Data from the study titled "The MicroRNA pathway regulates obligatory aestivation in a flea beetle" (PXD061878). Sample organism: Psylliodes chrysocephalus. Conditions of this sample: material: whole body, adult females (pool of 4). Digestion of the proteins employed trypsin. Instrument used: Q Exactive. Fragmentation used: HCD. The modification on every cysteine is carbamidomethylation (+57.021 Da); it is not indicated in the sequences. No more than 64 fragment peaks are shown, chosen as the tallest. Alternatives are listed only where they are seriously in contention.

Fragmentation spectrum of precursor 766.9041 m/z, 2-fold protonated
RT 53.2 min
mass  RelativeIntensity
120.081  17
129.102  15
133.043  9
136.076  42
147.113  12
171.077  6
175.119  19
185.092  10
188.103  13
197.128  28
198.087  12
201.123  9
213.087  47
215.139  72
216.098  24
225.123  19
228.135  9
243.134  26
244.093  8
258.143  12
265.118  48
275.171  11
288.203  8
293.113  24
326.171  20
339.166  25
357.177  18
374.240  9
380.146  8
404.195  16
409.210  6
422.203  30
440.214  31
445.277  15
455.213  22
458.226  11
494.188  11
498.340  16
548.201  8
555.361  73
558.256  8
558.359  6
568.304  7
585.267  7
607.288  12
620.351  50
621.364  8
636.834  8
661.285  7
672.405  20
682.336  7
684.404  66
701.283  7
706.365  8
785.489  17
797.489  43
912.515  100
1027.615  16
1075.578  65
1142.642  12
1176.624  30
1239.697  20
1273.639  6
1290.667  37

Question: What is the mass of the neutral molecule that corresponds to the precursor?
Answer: It is 1531.794 Da, since (m/z − 1.00728) × 2 gives that value.

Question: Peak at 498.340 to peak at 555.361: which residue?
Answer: The spacing comes out at 57.021. That corresponds to glycine (G), residue mass 57.021.

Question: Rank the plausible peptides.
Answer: EINTYDIEGPIIR
P(correct): 0.99

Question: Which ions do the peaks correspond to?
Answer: {"Imm-Y": 136.076, "y1": 175.119, "internal-NT-CO": 188.103, "internal-NT-H2O": 198.087, "a2": 215.139, "internal-NT": 216.098, "b2-H2O": 225.123, "internal-IN": 228.135, "b2": 243.134, "internal-TY": 265.118, "y2": 288.203, "b3-H2O": 339.166, "b3": 357.177, "internal-TYD": 380.146, "b4-H2O": 440.214, "b4": 458.226, "internal-NTYD": 494.188, "y4": 498.340, "y5": 555.361, "y11-H2O^2": 636.834, "y6": 684.404, "y7": 797.489, "y8": 912.515, "y9": 1075.578, "y10": 1176.624, "y11-NH3": 1273.639, "y11": 1290.667}
Apparently also in the isolation window: YEPDIEINIAVQK (2+), giving y1 147.113, y2 275.171, b2 293.113, y3 374.240, y4 445.277, y5 558.359, y6 672.405, y7 785.489, y9 1027.615, y10 1142.642, y11 1239.697